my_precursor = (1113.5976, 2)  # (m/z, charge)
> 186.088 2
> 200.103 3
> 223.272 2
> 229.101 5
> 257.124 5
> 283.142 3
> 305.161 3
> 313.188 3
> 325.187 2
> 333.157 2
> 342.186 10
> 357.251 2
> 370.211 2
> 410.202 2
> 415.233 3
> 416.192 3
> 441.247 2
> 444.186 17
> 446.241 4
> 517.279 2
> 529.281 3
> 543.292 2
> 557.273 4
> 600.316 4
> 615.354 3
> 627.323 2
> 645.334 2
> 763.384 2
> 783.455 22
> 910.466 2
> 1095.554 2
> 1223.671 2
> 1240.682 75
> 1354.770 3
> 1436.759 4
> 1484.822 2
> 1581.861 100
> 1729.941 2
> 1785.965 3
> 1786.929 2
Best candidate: IAQGAGFPMLPVNFPAHFLAK
Estimated confidence: 90%
PTMs: none | Monoisotopic mass: 2225.1820 Da | Precursor neutral mass: 2225.181 Da | Stretches of unproven order: I1-Q3, G6-F7, M9-L10, P11-F14, P15-A16, H17-K21
Marked peaks: 186.088 is int. QG, 200.103 is int. AQ, 229.101 is int. PM, 257.124 is int. AQG, 313.188 is b3, 333.157 is int. GAGF, 342.186 is int. PML, 370.211 is b4, 441.247 is b5, 615.354 is y5, 627.323 is b7-18, 645.334 is b7, 783.455 is y7, 1223.671 is y11-17, 1240.682 is y11, 1484.822 is y13, 1581.861 is y14, 1785.965 is y16

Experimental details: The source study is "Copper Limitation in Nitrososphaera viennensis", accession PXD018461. The sample was prepared from Nitrososphaera viennensis EN76. Conditions of this sample: strain: EN76; material: cells; treatment: copper limitation (TETA chelator); time: 13 days; extract: TRIzol protein extract. Proteins were digested with trypsin. What were the spectra measured on? Q Exactive Plus. Processing: isotope clusters collapsed and converted to charge 1; other peaks left as measured.